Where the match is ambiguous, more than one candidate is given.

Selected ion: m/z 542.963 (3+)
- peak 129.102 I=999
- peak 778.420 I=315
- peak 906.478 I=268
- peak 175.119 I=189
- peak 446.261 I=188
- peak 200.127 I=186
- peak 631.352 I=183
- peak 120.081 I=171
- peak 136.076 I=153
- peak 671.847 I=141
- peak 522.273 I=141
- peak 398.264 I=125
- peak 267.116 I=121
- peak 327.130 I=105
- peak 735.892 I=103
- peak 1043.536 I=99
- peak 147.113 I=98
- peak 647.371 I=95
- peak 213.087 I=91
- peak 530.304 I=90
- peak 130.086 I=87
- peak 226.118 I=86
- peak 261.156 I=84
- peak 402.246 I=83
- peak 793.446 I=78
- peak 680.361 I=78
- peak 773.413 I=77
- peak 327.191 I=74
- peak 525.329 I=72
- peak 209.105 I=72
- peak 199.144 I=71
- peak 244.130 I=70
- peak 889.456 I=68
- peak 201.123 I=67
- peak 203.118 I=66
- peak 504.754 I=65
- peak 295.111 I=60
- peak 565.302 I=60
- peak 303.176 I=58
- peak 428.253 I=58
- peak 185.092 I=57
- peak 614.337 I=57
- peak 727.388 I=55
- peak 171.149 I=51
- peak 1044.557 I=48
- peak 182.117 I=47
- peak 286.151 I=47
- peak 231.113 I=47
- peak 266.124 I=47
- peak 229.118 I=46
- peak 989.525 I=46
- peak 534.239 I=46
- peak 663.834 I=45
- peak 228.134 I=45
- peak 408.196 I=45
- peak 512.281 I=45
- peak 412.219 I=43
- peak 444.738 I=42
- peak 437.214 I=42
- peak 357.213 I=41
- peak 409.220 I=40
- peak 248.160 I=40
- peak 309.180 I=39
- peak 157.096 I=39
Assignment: [Carbamyl]-IKDLAHQFTQVQR
Est. probability: 99%
Modified residues: carbamylation on the N-terminus
Backbone bonds with an ion: 11 of 12
Protein's organism: Homo sapiens
Stretches of unproven order: L4-A5
Assignments: 175.119: y1 +R, 303.176: y2 +Q, 402.246: y3 +V, 530.304: y4 +Q, 631.352: y5 +T, 778.420: y6 +F, 906.478: y7 +Q, 1043.536: y8 +H, 522.273: y8++, 614.337: y10++ +LA, 671.847: y11++ +D, 735.892: y12++ +K, 157.096: b1 +[Carbamyl]-I, 286.151: y2-NH3, 889.456: y7-NH3, 444.738: y7-H2O++, 129.102: a1, 201.123: int(DL-CO), 209.105: int(AH), 228.134: int(QV), 229.118: int(DL), 244.130: int(KD), 266.124: int(HQ), 357.213: int(KDL), 428.253: int(KDLA), 437.214: int(DLAH), 120.081: imm. F

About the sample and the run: Sample from Homo sapiens. Protease: trypsin. The fragmentation method was HCD.